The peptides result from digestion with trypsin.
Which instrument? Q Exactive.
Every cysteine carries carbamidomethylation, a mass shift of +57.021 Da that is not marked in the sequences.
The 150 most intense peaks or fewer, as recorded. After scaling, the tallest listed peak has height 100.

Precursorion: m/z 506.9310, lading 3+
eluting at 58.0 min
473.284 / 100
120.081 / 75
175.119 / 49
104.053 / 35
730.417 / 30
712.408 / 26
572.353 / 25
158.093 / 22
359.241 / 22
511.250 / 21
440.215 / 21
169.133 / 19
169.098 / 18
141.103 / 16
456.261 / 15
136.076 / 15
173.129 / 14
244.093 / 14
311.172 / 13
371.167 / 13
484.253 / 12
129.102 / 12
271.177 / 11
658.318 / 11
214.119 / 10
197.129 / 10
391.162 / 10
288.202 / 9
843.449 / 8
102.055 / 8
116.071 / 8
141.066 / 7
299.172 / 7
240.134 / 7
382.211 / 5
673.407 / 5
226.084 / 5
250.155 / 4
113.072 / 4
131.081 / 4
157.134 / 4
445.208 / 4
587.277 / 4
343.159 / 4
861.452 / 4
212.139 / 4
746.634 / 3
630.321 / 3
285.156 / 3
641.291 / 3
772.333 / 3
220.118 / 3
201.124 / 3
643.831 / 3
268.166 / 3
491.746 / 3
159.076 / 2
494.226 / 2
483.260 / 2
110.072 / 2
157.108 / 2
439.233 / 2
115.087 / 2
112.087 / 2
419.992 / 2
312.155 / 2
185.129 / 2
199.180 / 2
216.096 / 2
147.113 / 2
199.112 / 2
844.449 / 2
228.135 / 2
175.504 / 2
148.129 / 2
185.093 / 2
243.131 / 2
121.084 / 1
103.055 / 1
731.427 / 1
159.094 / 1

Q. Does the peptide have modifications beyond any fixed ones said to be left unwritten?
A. No modification to report.

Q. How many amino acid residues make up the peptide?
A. The peptide is 14 residues long.

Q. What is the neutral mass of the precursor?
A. 1517.771 Da, which is the difference m/z − 1.00728 multiplied by 3.

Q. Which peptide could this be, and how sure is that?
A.
1) APVNEFMGTVNALR (99%)

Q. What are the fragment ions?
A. 175.119 [y1+]; 288.202 [y2+]; 359.241 [y3+]; 473.284 [y4+]; 572.353 [y5+]; 673.407 [y6+]; 730.417 [y7+]; 861.452 [y8+]; 169.098 [b2+]; 268.166 [b3+]; 382.211 [b4+]; 511.250 [b5+]; 658.318 [b6+]; 157.108 [y1-H2O+]; 158.093 [y1-NH3+]; 271.177 [y2-NH3+]; 456.261 [y4-NH3+]; 712.408 [y7-H2O+]; 843.449 [y8-H2O+]; 250.155 [b3-H2O+]; 494.226 [b5-NH3+]; 641.291 [b6-NH3+]; 772.333 [b7-NH3+]; 141.103 [a2+]; 483.260 [a5+]; 131.081 [int GT-CO]; 141.066 [int GT-H2O]; 157.134 [int AL-CO]; 159.076 [int GT]; 169.133 [int PV-CO]; 173.129 [int TV-CO]; 185.129 [int AL]; 197.129 [int PV]; 201.124 [int TV]; 214.119 [int VN]; 216.096 [int NE-CO]; 226.084 [int NE-H2O]; 244.093 [int NE]; 285.156 [int VNA]; 299.172 [int NAL]; 311.172 [int PVN]; 343.159 [int VNE]; 391.162 [int NEF]; 440.215 [int PVNE]; 102.055 [imm. E]; 104.053 [imm. M]; 112.087 [imm. R-NH3]; 120.081 [imm. F]; 121.084 [imm. F isotope]; 731.427 [y7+ isotope]; 844.449 [y8-H2O+ isotope]